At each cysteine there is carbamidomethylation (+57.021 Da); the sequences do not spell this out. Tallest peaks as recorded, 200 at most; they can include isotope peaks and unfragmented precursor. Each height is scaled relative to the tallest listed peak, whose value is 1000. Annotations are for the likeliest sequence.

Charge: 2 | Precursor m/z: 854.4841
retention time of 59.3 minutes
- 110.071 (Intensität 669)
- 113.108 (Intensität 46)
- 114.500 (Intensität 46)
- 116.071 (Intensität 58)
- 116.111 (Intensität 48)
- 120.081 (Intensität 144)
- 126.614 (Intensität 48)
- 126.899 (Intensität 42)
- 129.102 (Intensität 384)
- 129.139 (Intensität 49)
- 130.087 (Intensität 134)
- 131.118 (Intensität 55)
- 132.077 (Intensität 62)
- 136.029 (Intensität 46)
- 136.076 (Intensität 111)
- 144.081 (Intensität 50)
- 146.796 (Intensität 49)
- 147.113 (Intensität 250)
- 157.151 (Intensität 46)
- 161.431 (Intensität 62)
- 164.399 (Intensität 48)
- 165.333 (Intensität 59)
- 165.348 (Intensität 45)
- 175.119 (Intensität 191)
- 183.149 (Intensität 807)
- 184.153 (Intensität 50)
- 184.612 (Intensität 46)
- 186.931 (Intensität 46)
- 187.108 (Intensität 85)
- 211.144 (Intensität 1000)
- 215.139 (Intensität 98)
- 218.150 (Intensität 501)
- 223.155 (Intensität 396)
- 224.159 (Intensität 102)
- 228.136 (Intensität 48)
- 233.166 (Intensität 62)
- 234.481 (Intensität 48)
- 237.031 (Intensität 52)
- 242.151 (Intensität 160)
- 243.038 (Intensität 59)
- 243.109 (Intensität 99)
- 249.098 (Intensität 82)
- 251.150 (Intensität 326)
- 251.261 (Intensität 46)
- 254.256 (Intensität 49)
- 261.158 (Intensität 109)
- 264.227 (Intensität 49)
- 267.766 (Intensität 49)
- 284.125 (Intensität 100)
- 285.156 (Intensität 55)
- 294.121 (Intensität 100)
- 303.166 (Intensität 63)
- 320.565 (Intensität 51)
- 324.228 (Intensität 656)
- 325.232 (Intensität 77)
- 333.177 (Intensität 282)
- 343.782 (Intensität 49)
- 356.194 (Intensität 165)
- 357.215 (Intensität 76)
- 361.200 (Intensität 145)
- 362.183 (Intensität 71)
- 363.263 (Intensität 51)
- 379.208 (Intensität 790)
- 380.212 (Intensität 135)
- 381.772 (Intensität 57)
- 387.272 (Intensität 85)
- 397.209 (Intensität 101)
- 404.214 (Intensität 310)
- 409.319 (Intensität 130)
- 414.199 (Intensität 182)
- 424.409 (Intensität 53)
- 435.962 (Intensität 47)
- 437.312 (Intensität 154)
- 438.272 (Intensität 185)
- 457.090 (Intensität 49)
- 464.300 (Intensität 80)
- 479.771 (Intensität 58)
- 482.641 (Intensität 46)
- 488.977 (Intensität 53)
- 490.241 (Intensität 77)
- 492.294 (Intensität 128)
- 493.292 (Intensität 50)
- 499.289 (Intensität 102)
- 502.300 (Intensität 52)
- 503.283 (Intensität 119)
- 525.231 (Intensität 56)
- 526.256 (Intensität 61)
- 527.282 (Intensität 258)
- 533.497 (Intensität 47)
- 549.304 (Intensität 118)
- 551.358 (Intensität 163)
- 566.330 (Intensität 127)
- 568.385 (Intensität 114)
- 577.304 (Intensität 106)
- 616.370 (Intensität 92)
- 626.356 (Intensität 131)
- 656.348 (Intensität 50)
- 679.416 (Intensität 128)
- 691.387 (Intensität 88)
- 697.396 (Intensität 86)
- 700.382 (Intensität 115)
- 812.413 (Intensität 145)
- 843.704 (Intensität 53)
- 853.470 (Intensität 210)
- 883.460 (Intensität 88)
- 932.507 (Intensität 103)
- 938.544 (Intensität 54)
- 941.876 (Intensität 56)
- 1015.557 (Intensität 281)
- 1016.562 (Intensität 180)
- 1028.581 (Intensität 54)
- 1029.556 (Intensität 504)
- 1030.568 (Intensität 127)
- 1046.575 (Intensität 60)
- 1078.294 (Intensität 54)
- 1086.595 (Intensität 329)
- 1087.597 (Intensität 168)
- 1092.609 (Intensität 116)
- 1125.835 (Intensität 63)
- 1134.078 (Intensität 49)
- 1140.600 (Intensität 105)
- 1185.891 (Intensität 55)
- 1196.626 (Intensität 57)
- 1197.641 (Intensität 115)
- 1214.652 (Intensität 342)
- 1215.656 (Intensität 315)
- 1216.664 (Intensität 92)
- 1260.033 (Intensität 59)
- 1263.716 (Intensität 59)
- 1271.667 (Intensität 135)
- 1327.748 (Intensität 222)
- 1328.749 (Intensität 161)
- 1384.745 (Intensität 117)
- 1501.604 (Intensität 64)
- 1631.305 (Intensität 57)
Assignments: 211.144 b2; 183.149 a2; 324.228 b3; 1029.556 y10; 218.150 y2; 129.102 y1-H2O; 404.214 y4; 333.177 y3; 527.282 int. PSTQI; 147.113 y1; 438.272 int. PILN; 414.199 int. QPST; 356.194 int. LNQ; 551.358 b5; 437.312 b4; 1271.667 y12; 130.087 y1-NH3; 626.356 int. PSTQIV; 409.319 a4; 679.416 b6; 1030.568 y10 isotope; 566.330 int. PILNQ; 503.283 y5; 1384.745 y13; 1092.609 b10; 1140.600 y11-NH3; 932.507 y9; 616.370 y6; 325.232 b3 isotope; 184.153 a2 isotope
Hits:
  LPILNQPSTQIVAN[Deamidated]AK (99%)
Modifications: deamidation on N14; Molecular formula: C76H130N20O24; Precursor error: -1.8 ppm; Intensity explained: 41%; Cleavages seen: 12 of 15; Source protein: Perilipin-2 (PLIN2, Q99541); Position in protein: 94-109; Residues the ladder does not order: L1-P2, S8-Q10

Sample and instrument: The specimen is from Homo sapiens. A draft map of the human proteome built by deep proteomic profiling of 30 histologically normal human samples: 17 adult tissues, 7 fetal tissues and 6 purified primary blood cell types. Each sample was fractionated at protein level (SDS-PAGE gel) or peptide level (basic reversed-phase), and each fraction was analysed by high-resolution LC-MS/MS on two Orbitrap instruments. Experimental condition: clinical group: histologically normal; time: adult; material: liver; extract: basic reversed-phase peptide fractionation; method: basic reversed-phase fractionation, LTQ Orbitrap Elite; fraction: 15. Proteins were subjected to digestion with trypsin. Which fragmentation method? HCD.